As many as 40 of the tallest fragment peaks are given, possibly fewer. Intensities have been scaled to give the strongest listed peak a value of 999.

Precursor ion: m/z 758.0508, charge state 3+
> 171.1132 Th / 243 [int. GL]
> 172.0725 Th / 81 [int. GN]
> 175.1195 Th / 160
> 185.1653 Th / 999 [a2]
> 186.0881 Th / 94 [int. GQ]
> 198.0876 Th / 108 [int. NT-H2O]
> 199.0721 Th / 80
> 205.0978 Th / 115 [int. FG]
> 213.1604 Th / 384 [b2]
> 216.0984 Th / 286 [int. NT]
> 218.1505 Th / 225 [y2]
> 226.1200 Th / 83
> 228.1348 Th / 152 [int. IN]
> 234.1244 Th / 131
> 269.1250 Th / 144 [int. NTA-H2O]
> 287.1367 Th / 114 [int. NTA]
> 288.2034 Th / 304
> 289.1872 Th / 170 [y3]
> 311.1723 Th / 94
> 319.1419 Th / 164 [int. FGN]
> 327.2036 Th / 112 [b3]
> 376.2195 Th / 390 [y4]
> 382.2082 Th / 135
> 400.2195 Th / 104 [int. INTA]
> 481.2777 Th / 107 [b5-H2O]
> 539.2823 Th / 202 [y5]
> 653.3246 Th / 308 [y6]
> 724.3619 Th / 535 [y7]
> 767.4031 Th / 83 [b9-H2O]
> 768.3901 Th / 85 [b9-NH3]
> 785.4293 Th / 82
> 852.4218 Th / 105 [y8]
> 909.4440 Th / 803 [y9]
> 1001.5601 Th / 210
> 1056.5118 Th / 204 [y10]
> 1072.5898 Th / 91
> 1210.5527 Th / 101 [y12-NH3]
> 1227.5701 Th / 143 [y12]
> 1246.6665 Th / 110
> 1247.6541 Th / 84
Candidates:
1. VINTASAAGLFGNFGQANYSAAK (prob. 99%)
Mods: none | Precursor mass error: +1.0 ppm | Share of listed intensity explained: 81% | Bonds covered: 12 of 22 | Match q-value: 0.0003 | Measured neutral mass: 2271.131 Da | Residues the ladder does not order: V1-I2, T4-F11, G12-N13, A22-K23

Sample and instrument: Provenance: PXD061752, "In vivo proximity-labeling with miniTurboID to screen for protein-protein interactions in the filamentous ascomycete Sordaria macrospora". Material from Sordaria macrospora was analysed. Recorded for this sample: material: mycelium, biotin affinity-enriched proteins; medium: Biomalt maize medium. Protein digestion was performed with trypsin. Acquisition instrument: Q Exactive HF. Multiply charged fragments may be listed at their singly charged m/z, since the data were charge-deconvoluted.